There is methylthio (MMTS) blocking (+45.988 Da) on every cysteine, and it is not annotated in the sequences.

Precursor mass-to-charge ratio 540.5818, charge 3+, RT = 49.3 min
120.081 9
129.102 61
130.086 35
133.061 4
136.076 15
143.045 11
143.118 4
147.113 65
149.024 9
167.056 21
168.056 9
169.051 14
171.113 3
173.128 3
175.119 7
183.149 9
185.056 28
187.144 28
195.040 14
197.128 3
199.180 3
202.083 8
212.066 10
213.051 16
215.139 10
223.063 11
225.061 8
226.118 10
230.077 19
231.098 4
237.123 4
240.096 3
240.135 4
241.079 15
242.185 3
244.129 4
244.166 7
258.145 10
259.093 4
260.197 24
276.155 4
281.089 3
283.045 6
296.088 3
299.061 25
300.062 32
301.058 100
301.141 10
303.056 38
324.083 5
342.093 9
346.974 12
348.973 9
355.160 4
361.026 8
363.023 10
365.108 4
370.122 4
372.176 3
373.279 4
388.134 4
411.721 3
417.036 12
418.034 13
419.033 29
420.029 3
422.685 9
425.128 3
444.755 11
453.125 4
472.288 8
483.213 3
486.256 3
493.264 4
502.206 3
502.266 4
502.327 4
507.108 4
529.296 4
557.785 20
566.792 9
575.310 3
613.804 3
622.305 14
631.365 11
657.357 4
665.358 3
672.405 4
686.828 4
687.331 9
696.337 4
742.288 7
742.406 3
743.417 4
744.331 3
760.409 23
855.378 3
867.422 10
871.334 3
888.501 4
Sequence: DNEEEDKEEEIIK - 0.99
Modified residues: none; Chemical formula: C66H106N16O31; Calculated monoisotopic mass: 1618.7210 Da; Explained intensity: 37%; Bonds covered: 10 of 12; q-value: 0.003; Observed mass: 1618.724 Da; Termini: one end was not made by the enzyme; Order taken from the database: D1-N2
Peak labels: 147.113 y1, 260.197 y2, 373.279 y3, 187.144 y3 2+, 502.327 y4, 631.365 y5, 760.409 y6, 888.501 y7, 444.755 y7 2+, 502.266 y8 2+, 566.792 y9 2+, 230.077 b2, 129.102 y1-H2O, 130.086 y1-NH3, 242.185 y2-H2O, 493.264 y8-H2O 2+, 557.785 y9-H2O 2+, 622.305 y10-H2O 2+, 686.828 y11-H2O 2+, 212.066 b2-H2O, 213.051 b2-NH3, 342.093 b3-NH3, 202.083 a2, 370.122 int(EEE-H2O), 372.176 int(EEI), 388.134 int(EEE)

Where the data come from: Species: Homo sapiens. The sample: material: nuclear extract of leukemia cells; extract: BRD4 immunopurification, on-bead digest. Protein cleavage by trypsin. Fragmentation by HCD; spectra measured on Q Exactive.